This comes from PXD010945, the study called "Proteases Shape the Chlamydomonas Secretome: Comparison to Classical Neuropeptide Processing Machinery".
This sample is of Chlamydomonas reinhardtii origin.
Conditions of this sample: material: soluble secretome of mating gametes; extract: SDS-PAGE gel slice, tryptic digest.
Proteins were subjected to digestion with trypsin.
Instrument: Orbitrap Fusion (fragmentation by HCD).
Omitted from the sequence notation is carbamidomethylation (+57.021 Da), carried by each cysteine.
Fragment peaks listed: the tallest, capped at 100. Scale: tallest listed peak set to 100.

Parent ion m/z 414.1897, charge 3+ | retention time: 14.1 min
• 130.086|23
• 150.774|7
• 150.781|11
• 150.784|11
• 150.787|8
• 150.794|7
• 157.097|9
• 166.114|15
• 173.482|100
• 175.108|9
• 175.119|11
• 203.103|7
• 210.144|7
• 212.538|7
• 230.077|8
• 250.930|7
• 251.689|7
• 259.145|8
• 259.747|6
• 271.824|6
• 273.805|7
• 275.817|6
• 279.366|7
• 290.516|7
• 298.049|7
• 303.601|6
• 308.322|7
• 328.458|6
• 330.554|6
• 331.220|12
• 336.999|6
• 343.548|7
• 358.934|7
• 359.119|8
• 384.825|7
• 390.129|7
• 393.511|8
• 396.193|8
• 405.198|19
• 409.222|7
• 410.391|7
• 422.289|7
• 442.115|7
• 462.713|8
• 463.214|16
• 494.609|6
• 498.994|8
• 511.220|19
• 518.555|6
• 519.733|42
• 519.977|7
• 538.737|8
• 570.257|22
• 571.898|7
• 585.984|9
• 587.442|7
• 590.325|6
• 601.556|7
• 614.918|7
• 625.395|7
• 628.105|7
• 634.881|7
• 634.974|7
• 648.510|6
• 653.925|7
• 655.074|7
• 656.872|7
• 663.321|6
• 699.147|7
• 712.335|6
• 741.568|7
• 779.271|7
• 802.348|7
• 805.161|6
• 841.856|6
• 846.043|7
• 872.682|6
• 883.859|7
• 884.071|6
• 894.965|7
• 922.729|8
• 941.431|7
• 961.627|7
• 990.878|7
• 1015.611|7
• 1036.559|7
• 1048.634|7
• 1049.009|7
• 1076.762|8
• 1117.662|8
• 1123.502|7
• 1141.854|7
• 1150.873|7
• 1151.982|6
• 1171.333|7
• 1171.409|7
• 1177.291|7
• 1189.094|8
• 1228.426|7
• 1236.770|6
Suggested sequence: TTNDEYADRR, 99%
PTMs: none; Formula: C49H77N17O21; Calculated monoisotopic mass: 1239.5480 Da; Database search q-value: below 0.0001; From protein: Protein OSCP1 (CHLRE_17g732100v5, A0A2K3CR17); Protein positions: 266-275; Species: Chlamydomonas reinhardtii; Observed mass: 1239.547 Da; Residues the ladder does not order: E5-Y6, A7-D8
Peak identities: {"175.119": "y1+", "331.220": "y2+", "166.114": "y2++", "259.145": "y4++", "405.198": "y6++", "462.713": "y7++", "519.733": "y8++", "570.257": "y9++", "203.103": "b2+", "663.321": "y5-NH3+", "396.193": "y6-H2O++", "511.220": "y8-NH3++", "175.108": "a2+", "359.119": "int NDE"}